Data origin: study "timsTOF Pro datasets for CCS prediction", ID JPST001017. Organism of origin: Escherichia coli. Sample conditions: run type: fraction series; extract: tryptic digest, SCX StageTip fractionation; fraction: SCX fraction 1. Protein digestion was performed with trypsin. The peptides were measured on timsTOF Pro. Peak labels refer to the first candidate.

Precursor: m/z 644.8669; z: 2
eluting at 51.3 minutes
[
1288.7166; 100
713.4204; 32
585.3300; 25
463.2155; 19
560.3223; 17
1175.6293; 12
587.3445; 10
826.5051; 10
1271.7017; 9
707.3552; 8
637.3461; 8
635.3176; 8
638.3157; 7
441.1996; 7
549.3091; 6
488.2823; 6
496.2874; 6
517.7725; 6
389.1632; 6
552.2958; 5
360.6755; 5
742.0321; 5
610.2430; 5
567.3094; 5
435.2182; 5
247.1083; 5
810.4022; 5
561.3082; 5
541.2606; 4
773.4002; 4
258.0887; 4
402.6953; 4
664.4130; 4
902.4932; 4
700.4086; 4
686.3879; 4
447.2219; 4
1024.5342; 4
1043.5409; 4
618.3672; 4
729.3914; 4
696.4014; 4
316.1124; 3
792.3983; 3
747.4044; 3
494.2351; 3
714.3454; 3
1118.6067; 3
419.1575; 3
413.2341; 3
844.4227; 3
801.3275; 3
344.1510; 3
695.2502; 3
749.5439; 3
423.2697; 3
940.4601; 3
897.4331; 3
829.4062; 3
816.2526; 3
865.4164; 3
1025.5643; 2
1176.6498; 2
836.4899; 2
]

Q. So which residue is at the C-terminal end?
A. Arginine, written R.

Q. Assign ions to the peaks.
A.
  435.2182 a4
  463.2155 b4
  488.2823 y4
  585.3300 y5
  696.4014 y6-NH3
  713.4204 y6
  826.5051 y7
  1118.6067 y9
  1175.6293 y10
  1288.7166 precursor

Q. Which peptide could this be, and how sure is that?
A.
1. LGEYLKPLAER (confident, 99%)

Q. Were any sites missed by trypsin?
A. The peptide contains none.

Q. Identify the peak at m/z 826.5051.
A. The identity of the m/z 826.5051 peak is y7: the last 7 residues (LKPLAER), charge 1+.